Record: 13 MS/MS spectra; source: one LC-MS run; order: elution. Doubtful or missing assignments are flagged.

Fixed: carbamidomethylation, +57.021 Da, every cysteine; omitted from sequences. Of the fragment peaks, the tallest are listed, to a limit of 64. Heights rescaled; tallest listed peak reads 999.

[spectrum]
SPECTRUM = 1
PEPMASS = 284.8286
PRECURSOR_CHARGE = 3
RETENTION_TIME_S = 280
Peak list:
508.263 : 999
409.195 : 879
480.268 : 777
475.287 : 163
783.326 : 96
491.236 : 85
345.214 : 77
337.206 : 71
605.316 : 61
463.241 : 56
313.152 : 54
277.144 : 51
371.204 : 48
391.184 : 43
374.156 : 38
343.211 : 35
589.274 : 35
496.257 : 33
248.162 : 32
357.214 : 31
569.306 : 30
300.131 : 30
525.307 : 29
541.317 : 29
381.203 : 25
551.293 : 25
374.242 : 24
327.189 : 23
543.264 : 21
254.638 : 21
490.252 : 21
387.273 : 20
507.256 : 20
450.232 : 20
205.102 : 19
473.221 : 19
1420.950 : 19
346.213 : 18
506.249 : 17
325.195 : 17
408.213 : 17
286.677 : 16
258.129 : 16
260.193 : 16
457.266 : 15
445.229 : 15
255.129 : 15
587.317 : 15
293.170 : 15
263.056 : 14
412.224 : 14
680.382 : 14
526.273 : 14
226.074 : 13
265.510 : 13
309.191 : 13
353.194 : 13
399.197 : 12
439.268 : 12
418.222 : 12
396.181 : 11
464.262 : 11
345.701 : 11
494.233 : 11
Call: HRDVPTK [good, 85%]
Modifications: none
Elemental formula: C36H61N13O11
Share of listed intensity explained: 71%
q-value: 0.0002
Peak labels: 248.162 -> y2 +TK, 345.214 -> y3 +P, 409.195 -> b3 +HRD, 205.102 -> b3^2, 508.263 -> b4 +V, 254.638 -> b4^2, 605.316 -> b5 +P, 277.144 -> b2-17, 391.184 -> b3-18, 490.252 -> b4-18, 491.236 -> b4-17, 381.203 -> a3, 480.268 -> a4, 371.204 -> int RDV

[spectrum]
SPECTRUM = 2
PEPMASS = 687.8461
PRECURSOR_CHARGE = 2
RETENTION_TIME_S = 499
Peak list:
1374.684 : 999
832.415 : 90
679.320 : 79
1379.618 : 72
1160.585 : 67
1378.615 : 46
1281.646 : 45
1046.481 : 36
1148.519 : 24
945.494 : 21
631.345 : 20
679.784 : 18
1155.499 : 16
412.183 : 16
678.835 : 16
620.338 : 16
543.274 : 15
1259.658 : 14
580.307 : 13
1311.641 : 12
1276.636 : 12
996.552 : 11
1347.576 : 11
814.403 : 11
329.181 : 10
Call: DVSQLPDRETSK [good, 90%]
Modifications: none
Elemental formula: C56H95N17O23
Share of listed intensity explained: 80%
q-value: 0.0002
Peak labels: 620.338 -> y5, 832.415 -> y7 +PD, 945.494 -> y8 +L, 1160.585 -> y10 +SQ, 1259.658 -> y11 +V, 543.274 -> b5, 814.403 -> y7-18, 412.183 -> b4-18, 678.835 -> precursor-18^2, 679.320 -> precursor-17^2, 1374.684 -> precursor, 329.181 -> int SQL

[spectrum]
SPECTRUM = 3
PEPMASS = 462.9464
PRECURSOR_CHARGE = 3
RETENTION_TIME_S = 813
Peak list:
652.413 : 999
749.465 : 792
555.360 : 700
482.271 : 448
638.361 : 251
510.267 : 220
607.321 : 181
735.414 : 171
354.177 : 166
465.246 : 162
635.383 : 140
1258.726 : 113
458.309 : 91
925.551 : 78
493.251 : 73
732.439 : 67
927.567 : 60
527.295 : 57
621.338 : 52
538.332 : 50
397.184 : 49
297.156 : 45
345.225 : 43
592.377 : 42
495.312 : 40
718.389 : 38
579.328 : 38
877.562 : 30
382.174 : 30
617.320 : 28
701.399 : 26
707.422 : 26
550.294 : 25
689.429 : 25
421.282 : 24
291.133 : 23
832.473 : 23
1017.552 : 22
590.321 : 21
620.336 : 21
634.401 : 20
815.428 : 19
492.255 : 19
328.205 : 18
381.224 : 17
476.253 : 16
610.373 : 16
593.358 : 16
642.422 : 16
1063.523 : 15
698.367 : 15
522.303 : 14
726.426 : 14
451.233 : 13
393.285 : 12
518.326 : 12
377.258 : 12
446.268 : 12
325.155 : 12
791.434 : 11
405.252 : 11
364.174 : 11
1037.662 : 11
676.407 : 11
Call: KEALIPFSLGRR [tentative, 40%]
Peak labels: 735.414 -> y6, 832.473 -> y7 +P, 1258.726 -> y11, 555.360 -> b5, 652.413 -> b6 +P, 718.389 -> y6-17, 927.567 -> y8-18, 538.332 -> b5-17, 634.401 -> b6-18, 635.383 -> b6-17

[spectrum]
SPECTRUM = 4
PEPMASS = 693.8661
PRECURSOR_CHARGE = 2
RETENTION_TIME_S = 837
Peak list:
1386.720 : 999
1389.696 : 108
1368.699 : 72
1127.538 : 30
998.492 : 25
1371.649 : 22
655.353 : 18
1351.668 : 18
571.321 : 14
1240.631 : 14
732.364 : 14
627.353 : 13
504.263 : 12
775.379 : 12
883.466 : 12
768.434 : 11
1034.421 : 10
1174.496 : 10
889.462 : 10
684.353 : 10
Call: RQQLELDDELK [good, 90%]
Modifications: none
Elemental formula: C58H99N17O22
Share of listed intensity explained: 79%
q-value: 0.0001
Peak labels: 504.263 -> y4, 732.364 -> y6 +LD, 655.353 -> b5, 768.434 -> b6 +L, 883.466 -> b7 +D, 998.492 -> b8 +D, 1127.538 -> b9 +E, 1240.631 -> b10 +L, 1386.720 -> precursor

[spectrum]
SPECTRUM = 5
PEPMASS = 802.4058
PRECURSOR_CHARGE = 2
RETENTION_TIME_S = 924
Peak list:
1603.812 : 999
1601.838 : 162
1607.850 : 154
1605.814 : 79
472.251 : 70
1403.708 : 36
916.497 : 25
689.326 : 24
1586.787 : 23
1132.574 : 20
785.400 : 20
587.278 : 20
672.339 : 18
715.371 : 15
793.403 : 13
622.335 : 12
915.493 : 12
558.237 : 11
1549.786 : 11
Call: SLCSQLLSKDPAER [good, 90%]
Modifications: only the fixed ones
Elemental formula: C66H114N20O24S
Share of listed intensity explained: 73%
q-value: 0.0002
Peak labels: 472.251 -> y4, 587.278 -> y5 +D, 715.371 -> y6 +K, 915.493 -> y8 +LS, 622.335 -> y11^2 +SQL, 1403.708 -> y12 +C, 689.326 -> b6, 1132.574 -> b10, 558.237 -> b5-18, 785.400 -> b7-17, 793.403 -> precursor-18^2, 1603.812 -> precursor

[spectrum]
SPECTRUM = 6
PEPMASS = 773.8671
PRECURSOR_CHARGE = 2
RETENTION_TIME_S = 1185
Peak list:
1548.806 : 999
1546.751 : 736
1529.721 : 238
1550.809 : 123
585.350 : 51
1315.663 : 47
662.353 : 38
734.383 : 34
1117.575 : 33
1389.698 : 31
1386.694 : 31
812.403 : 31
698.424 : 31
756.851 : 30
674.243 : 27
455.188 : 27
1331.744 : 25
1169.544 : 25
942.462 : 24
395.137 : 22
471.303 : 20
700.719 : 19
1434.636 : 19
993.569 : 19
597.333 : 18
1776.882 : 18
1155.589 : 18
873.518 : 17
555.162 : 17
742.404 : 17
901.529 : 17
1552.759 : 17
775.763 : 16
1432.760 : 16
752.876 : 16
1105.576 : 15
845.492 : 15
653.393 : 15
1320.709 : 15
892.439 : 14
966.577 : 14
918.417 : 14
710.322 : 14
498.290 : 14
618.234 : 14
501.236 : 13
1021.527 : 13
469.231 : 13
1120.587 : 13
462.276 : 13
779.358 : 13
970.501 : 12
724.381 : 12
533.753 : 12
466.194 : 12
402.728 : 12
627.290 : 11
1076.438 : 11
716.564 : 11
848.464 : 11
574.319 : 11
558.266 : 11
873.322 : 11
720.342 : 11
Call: CAYCFFLNPARK [good, 90%]
Modifications: only the fixed ones
Elemental formula: C70H103N19O17S2
Share of listed intensity explained: 8%
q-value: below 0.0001
Peak labels: 471.303 -> y4, 585.350 -> y5 +N, 698.424 -> y6 +L, 845.492 -> y7 +F, 1315.663 -> y10 +YCF, 1386.694 -> y11 +A, 395.137 -> b3 +CAY, 555.162 -> b4 +C, 1076.438 -> b8

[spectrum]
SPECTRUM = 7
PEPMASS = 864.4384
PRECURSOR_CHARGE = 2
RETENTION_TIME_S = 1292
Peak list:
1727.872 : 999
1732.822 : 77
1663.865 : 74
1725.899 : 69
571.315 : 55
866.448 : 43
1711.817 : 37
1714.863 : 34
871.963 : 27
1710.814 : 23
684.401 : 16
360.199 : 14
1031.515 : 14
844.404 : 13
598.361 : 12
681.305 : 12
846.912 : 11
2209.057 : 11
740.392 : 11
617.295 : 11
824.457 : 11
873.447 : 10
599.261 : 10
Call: M[Oxidation]LVQEFNTQVALYR [tentative, 60%]
Peak labels: 360.199 -> b3 +M[Oxidation]LV, 617.295 -> b5 +QE, 1727.872 -> precursor

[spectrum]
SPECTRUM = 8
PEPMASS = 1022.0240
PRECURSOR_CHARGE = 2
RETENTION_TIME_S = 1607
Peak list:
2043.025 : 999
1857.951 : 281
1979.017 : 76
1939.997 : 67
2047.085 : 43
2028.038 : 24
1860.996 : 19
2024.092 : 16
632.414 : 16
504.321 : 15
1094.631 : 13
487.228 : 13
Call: ANPGFSM[Oxidation]LDFLSDKPFIK [good, 90%]
Modifications: oxidation on M7
Elemental formula: C95H143N21O27S
Share of listed intensity explained: 85%
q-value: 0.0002
Peak labels: 504.321 -> y4, 632.414 -> y5 +K, 1094.631 -> y9, 1857.951 -> y16, 487.228 -> b5, 2043.025 -> precursor

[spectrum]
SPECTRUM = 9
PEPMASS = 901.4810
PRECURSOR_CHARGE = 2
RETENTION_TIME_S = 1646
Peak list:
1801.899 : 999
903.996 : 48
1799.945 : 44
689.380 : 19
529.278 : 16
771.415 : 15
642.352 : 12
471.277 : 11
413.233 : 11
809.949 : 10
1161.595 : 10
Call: ADIDLLTEEIGKLEDK [tentative, 60%]
Peak labels: 689.380 -> y6, 1161.595 -> y10

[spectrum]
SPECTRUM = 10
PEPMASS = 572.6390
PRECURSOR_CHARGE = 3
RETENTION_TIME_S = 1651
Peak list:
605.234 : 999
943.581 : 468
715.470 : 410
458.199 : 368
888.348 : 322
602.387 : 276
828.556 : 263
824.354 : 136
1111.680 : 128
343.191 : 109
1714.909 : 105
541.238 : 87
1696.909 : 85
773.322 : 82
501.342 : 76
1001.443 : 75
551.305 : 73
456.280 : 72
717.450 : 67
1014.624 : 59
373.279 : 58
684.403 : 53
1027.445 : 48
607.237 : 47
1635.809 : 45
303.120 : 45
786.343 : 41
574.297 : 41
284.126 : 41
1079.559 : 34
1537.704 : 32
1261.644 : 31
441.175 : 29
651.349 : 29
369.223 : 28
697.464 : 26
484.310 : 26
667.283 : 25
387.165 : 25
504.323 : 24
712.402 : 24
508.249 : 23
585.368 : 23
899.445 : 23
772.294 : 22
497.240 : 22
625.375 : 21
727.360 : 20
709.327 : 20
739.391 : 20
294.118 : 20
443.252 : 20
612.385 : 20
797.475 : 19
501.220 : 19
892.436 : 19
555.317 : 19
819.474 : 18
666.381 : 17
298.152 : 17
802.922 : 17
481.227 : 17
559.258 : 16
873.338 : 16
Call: RGEDM[Oxidation]PADILTQILK [firm, 99%]
Modifications: oxidation on M5
Elemental formula: C73H126N20O25S
Share of listed intensity explained: 78%
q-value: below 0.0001
Peak labels: 373.279 -> y3 +ILK, 501.342 -> y4 +Q, 602.387 -> y5 +T, 715.470 -> y6 +L, 828.556 -> y7 +I, 943.581 -> y8 +D, 1014.624 -> y9 +A, 1111.680 -> y10 +P, 458.199 -> b4, 605.234 -> b5 +M[Oxidation], 303.120 -> b5^2, 773.322 -> b7 +PA, 387.165 -> b7^2, 888.348 -> b8 +D, 1001.443 -> b9 +I, 501.220 -> b9^2, 484.310 -> y4-17, 585.368 -> y5-17, 697.464 -> y6-18, 441.175 -> b4-17, 541.238 -> b5-64, 294.118 -> b5-18^2, 709.327 -> b7-64, 824.354 -> b8-64, 551.305 -> precursor-64^3, 284.126 -> int PAD, 443.252 -> int DILT, 456.280 -> int ILTQ

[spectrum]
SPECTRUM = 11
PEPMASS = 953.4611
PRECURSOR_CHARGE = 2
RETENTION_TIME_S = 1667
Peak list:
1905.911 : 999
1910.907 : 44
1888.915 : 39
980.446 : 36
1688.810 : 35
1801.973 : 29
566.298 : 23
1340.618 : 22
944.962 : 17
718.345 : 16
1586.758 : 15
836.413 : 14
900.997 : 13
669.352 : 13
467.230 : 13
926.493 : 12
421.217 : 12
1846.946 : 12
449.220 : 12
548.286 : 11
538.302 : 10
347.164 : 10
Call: FATFVFNVFDENKDGR [good, 90%]
Modifications: none
Elemental formula: C88H124N22O26
Share of listed intensity explained: 85%
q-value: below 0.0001
Peak labels: 347.164 -> y3 +DGR, 718.345 -> y6 +ENK, 980.446 -> y8 +FD, 1340.618 -> y11 +FNV, 1586.758 -> y13 +FV, 467.230 -> b4, 566.298 -> b5 +V, 926.493 -> b8 +FNV, 449.220 -> b4-18, 548.286 -> b5-18, 538.302 -> a5, 944.962 -> precursor-17^2, 1905.911 -> precursor

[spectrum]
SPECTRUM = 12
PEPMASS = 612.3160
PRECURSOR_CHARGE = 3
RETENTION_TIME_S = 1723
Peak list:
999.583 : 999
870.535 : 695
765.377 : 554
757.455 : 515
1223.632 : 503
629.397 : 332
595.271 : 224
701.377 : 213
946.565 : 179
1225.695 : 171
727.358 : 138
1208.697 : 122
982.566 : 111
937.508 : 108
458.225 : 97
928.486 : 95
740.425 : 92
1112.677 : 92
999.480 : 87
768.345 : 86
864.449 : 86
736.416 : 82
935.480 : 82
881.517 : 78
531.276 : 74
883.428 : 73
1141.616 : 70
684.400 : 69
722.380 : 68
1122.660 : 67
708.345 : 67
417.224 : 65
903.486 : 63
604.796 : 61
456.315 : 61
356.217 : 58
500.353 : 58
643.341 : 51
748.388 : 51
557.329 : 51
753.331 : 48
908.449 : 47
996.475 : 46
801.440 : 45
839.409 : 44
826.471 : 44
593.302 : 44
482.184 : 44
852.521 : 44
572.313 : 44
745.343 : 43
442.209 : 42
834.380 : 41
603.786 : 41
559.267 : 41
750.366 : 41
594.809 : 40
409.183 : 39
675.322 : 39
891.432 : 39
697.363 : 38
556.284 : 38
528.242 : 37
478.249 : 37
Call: IIDTAGLSEAVGLLM[Oxidation]CR [good, 90%]
Modifications: oxidation on M15
Elemental formula: C77H135N21O26S2
Share of listed intensity explained: 18%
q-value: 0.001
Peak labels: 482.184 -> y3 +M[Oxidation]CR, 595.271 -> y4 +L, 708.345 -> y5 +L, 765.377 -> y6 +G, 864.449 -> y7 +V, 935.480 -> y8 +A, 684.400 -> b7, 531.276 -> y4-64, 701.377 -> y6-64

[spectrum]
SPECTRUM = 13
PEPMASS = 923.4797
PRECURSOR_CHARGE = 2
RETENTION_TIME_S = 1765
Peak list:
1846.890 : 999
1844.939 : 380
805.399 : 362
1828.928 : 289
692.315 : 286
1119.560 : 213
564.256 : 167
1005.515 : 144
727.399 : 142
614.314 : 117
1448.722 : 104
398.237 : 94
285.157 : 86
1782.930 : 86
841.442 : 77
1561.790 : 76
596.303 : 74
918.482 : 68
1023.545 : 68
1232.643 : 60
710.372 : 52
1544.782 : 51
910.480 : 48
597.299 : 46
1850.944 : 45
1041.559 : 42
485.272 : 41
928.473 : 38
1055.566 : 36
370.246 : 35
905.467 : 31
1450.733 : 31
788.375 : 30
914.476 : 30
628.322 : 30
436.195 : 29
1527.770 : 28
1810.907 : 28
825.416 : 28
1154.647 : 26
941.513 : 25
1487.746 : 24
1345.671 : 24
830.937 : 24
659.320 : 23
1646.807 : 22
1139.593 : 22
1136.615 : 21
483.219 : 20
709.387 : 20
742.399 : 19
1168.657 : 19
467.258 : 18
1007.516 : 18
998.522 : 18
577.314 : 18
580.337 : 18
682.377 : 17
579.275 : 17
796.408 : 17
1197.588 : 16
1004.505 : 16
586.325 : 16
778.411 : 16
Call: ANVISELNSILQQM[Oxidation]NR [firm, 99%]
Modifications: oxidation on M14
Elemental formula: C76H132N24O27S
Share of listed intensity explained: 52%
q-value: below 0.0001
Peak labels: 436.195 -> y3 +M[Oxidation]NR, 564.256 -> y4 +Q, 692.315 -> y5 +Q, 805.399 -> y6 +L, 918.482 -> y7 +I, 1005.515 -> y8 +S, 1119.560 -> y9 +N, 1232.643 -> y10 +L, 1448.722 -> y12 +SE, 1561.790 -> y13 +I, 830.937 -> y14^2 +V, 285.157 -> b3 +ANV, 398.237 -> b4 +I, 485.272 -> b5 +S, 614.314 -> b6 +E, 727.399 -> b7 +L, 841.442 -> b8 +N, 928.473 -> b9 +S, 1041.559 -> b10 +I, 1154.647 -> b11 +L, 788.375 -> y6-17, 941.513 -> y8-64, 1055.566 -> y9-64, 1544.782 -> y13-17, 467.258 -> b5-18, 596.303 -> b6-18, 709.387 -> b7-18, 710.372 -> b7-17, 1023.545 -> b10-18, 370.246 -> a4, 914.476 -> precursor-18^2

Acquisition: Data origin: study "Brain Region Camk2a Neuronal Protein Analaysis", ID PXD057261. The sample was taken from Mus musculus. Proteins were subjected to digestion with trypsin. MS instrument: timsTOF Pro.